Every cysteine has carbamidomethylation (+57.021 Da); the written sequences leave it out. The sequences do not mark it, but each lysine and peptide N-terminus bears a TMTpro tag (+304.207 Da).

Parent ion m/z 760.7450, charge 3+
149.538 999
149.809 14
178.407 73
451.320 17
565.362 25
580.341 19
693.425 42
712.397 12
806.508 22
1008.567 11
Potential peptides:
1. FGALLSDQGFDLM(+15.99)NK (fairly confident, 90%)
Modified residues: oxidation on M13 | Chemical formula: C90[13C]14H164N20[15N]4O30S | Calculated monoisotopic mass: 2279.2117 Da | Mass error: +0.6 ppm | Explained intensity: 12% | Backbone bonds with an ion: 7 of 14 | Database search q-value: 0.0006 | Observed mass: 2279.213 Da
Assignments: 451.320 is y1+; 565.362 is y2+; 580.341 is b3+; 693.425 is b4+; 712.397 is y3+; 806.508 is b5+; 1008.567 is b7+

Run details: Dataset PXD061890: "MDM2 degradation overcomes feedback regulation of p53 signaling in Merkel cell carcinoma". The sample analysed here came from Homo sapiens. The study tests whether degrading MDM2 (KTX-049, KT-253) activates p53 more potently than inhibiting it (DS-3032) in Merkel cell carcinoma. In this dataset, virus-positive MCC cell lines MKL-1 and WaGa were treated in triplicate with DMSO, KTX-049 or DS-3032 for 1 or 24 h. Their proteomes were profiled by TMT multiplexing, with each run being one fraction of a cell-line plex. The protein sample was treated with trypsin for digestion. Setup: Orbitrap Fusion Lumos, HCD.